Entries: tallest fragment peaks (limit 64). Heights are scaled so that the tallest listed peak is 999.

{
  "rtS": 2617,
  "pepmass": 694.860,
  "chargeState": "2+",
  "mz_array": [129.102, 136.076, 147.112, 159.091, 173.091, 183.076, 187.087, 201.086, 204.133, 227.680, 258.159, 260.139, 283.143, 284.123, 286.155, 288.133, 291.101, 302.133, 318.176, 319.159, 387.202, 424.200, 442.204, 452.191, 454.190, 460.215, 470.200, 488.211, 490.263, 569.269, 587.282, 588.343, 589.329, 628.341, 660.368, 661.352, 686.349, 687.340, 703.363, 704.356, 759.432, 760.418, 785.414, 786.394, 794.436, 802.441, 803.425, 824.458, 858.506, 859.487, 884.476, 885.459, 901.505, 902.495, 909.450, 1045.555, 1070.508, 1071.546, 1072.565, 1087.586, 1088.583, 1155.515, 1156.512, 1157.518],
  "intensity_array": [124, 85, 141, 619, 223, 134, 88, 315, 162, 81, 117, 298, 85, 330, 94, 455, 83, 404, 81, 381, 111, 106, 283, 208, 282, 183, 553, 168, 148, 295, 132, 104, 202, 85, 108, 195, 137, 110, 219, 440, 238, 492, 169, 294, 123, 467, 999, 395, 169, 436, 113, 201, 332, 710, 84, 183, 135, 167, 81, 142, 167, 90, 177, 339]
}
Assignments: 159.091 imm W; 470.200 b4-H2O; 802.441 y7; 302.133 b3; 901.505 y8; 284.123 b3-H2O; 201.086 b2; 569.269 b5-H2O; 173.091 a2; 703.363 y6; 460.215 a4; 785.414 y7-NH3; 488.211 b4; 1088.583 y9 iso1; 1071.546 b9; 204.133 y2; 1087.586 y9; 147.112 y1; 686.349 b6; 183.076 b2-H2O; 587.282 b5; 129.102 y1-H2O; 884.476 y8-NH3; 387.202 int(TWV); 588.343 y5; 318.176 y3
Shortlist:
1) EATWVVDVK[+43.0058]NGK: probable, 90%
PTMs: carbamylation on K9 | Chemical formula: C61H97N17O20 | Theoretical neutral mass: 1387.7096 Da | Matched intensity: 40% | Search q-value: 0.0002 | Protein: Sterol carrier protein 2 (SCP2, P22307) | Species: Homo sapiens | Measured neutral mass: 1387.705 Da | Residues whose order the peaks leave open: E1-A2, V8-K9

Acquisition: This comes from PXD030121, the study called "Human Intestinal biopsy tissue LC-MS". The sample analysed here came from Homo sapiens. Sample details: material: colon biopsy tissue; clinical group: severe ulcerative colitis; treatment: none (no infliximab history). The protease here was trypsin. Acquisition: HCD on Orbitrap Exploris 480.